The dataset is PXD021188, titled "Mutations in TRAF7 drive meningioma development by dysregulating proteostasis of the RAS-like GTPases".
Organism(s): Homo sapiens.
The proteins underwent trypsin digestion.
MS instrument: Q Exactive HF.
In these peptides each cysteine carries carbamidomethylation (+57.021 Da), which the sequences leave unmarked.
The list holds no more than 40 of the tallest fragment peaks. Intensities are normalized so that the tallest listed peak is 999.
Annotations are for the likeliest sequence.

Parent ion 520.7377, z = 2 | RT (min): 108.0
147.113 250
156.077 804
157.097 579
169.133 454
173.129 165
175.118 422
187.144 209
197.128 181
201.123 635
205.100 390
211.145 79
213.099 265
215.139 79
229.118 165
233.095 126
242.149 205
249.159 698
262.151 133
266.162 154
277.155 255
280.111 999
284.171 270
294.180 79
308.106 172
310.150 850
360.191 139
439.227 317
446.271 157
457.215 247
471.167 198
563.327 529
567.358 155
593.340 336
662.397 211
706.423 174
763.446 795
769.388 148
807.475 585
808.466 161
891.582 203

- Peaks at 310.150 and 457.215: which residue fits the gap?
  They sit 147.065 apart, and that matches phenylalanine (F) (residue mass 147.068).

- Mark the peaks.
  m/z 156.08: y1 +H
m/z 213.10: y2 +G
m/z 310.15: y3 +P
m/z 457.22: y4 +F
m/z 229.12: y4++
m/z 308.11: b2 +CF
m/z 471.17: b3 +Y
m/z 280.11: a2

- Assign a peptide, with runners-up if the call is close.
  CFYLFPGH [high, 99%]

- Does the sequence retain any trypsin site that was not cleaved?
  Zero missed sites.

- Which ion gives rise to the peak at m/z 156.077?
  The ion at m/z 156.077 is y1, corresponding to the last residue (H), charge 1+.

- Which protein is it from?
  Caspase-1 (CASP1, P29466), residues 397 to 404.

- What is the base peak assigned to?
  The peak at m/z 280.111 comes from a2, that is, the first 2 residues (CF), charge 1+, minus CO.